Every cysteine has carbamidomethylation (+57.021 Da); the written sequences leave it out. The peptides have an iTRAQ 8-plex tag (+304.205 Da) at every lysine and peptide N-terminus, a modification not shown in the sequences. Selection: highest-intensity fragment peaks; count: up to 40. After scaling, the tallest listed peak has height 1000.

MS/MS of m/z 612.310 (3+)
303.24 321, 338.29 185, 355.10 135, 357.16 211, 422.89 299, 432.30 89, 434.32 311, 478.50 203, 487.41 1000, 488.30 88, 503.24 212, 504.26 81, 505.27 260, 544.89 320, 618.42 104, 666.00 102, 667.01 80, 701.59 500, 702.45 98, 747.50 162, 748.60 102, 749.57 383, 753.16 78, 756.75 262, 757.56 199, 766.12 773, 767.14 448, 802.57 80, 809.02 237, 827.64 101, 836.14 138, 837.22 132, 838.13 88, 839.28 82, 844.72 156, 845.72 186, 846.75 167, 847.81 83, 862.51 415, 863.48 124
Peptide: EALEDEANRAEAGR (very high)
PTMs: only the fixed ones | Matched intensity: 50% | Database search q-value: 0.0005 | Residues whose order the peaks leave open: A7-R9, G13-R14
Fragment ions: 303.24 -> y3, 422.89 -> y8²⁺, 432.30 -> y4, 434.32 -> b1, 487.41 -> y9²⁺, 503.24 -> y5, 504.26 -> y5 13C, 505.27 -> b2, 544.89 -> y10²⁺, 618.42 -> b3, 666.00 -> y12²⁺, 701.59 -> y13²⁺, 747.50 -> b4, 748.60 -> b4 13C, 802.57 -> b12²⁺, 862.51 -> b5, 863.48 -> b5 13C

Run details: Species of origin: Rattus rattus. The sample: material: INS-1E insulinoma cells; strain: INS-1E. Proteolysis was carried out with trypsin. Fragment spectra were generated by CID and measured on LTQ Orbitrap Velos. Low-resolution MS/MS; allow 0.5 m/z on fragment masses.